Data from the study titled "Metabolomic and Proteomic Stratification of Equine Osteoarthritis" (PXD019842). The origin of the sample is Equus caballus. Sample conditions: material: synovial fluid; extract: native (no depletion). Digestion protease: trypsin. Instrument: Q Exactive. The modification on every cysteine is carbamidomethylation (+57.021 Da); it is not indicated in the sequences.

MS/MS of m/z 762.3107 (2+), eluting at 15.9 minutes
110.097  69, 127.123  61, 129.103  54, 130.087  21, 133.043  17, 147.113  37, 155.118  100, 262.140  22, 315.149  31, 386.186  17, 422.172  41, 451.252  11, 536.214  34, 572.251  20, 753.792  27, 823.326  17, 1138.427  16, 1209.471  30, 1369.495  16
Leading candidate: (+26)-KCAADESAENCDK
Estimated probability: 90%
Lower-ranked matches: none close
Theoretical neutral mass: 1522.6028 Da | Precursor error: +2.6 ppm | Source protein: Albumin (ALB, P35747) | Species: Equus caballus | Measured neutral mass: 1522.607 Da | Order taken from the database: A4-D5, S7-E9
Peaks accounted for:
127.123: a1+
129.103: y1-H2O+
130.087: y1-NH3+
133.043: immonium C(cam)
147.113: y1+
155.118: b1+
262.140: y2+
315.149: b2+
386.186: b3+
422.172: y3+
536.214: y4+
572.251: b5+
753.792: prec-NH3++
823.326: y7+
1138.427: y10+
1209.471: y11+
1369.495: y12+